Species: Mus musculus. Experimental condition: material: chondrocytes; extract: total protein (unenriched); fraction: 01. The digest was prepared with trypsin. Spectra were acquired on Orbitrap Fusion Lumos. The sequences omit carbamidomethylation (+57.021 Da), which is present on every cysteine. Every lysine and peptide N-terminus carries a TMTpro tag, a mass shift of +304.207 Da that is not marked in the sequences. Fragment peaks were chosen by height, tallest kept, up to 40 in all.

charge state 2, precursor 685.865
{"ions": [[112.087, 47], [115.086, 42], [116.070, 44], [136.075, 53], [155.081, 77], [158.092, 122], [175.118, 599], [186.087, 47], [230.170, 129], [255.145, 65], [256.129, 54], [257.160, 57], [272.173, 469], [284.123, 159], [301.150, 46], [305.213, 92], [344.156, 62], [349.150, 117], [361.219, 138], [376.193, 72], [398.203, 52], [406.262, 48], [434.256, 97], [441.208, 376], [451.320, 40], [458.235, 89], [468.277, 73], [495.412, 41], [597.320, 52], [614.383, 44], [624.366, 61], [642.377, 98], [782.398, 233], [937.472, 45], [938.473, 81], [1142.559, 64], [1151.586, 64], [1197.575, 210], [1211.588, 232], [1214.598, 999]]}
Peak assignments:
  175.118 y(1) +R
  361.219 y(3) +SV
  937.472 y(8)
  434.256 b(1) +E
  597.320 b(2) +Y
  782.398 b(4) +GQ
  158.092 y(1)-17
  257.160 y(2)-17
  406.262 a(1)
  349.150 int. YGQ
  112.087 imm(R-17)
  136.075 imm(Y)
  305.213 tag ion
Proposed sequence: EYGQVESVR
Posterior probability: 0.98
PTMs: only the fixed ones
Calculated monoisotopic mass: 1369.7162 Da
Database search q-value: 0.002
Protein match: RNA-binding protein 34 (Rbm34, Q8C5L7)
Protein's organism: Mus musculus
Observed mass: 1369.715 Da